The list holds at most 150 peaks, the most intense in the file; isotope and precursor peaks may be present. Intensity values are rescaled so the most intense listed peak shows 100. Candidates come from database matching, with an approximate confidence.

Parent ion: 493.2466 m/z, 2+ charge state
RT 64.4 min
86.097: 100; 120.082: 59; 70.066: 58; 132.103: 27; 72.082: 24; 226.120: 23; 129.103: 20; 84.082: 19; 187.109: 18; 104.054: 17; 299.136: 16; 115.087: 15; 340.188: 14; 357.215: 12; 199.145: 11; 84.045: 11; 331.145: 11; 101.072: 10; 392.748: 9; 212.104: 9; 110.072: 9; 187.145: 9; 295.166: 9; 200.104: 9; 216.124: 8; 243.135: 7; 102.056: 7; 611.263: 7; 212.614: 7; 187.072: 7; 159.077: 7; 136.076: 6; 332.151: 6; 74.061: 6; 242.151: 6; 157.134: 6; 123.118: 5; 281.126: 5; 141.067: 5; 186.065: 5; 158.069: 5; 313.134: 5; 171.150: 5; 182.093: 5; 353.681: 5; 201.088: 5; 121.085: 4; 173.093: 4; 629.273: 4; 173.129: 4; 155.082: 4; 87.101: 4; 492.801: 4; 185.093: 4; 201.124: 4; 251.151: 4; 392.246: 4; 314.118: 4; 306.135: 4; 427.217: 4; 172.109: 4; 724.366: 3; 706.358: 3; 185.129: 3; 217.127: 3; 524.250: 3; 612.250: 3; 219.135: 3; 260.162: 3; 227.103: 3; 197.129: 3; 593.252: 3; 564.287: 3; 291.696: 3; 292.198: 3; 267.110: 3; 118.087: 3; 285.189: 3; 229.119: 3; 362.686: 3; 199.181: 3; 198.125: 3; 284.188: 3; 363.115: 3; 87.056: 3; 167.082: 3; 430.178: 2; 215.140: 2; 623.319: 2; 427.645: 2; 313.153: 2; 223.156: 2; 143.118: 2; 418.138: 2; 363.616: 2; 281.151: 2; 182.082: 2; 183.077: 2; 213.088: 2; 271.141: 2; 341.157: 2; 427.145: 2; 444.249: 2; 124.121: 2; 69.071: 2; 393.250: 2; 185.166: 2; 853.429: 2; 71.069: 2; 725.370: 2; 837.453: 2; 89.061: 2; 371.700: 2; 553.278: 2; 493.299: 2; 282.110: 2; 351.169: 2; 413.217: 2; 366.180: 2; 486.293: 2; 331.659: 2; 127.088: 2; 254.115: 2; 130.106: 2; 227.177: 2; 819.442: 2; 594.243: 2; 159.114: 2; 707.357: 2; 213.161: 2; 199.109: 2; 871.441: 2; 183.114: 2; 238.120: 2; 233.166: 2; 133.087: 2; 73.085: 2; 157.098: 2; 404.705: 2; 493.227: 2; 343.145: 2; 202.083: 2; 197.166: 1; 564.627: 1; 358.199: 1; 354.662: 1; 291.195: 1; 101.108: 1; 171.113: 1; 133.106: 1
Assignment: QAMPNSPQL (confidence 99%)
Mods: none | Chemical formula: C41H68N12O14S | Precursor mass error: +8.9 ppm | Explained intensity: 40% | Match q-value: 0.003 | Species: Homo sapiens | Neutral mass: 984.479 Da | Residues the ladder does not order: Q1-A2, P4-N5
Identified fragments: 70.066 [imm. P], 71.069 [imm. P isotope], 84.045 [imm. Q-NH3], 86.097 [imm. L/I], 87.056 [imm. N], 87.101 [imm. L/I isotope], 101.072 [a1], 104.054 [imm. M], 132.103 [y1], 133.106 [y1 isotope], 172.109 [a2], 182.093 [b2-H2O], 183.077 [b2-NH3], 200.104 [b2], 242.151 [y2-H2O], 243.135 [y2-NH3], 260.162 [y2], 281.126 [internal PNS-H2O], 299.136 [internal PNS], 313.134 [b3-H2O], 313.153 [internal SPQ], 314.118 [b3-NH3], 331.145 [b3], 340.188 [y3-NH3], 343.145 [internal MPN], 357.215 [y3], 427.217 [y4-NH3], 430.178 [internal MPNS], 444.249 [y4], 524.250 [internal PNSPQ], 611.263 [b6-H2O], 612.250 [b6-NH3], 629.273 [b6]

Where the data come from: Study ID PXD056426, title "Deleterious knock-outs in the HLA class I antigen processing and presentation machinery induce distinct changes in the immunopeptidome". The sample is from Homo sapiens. Conditions of this sample: strain: HAP1; material: cultured cells; extract: HLA class I immunopeptides (W6/32 immunoprecipitation). Protease treatment was omitted before the peptides were measured. Recorded with HCD fragmentation (instrument: Q Exactive HF).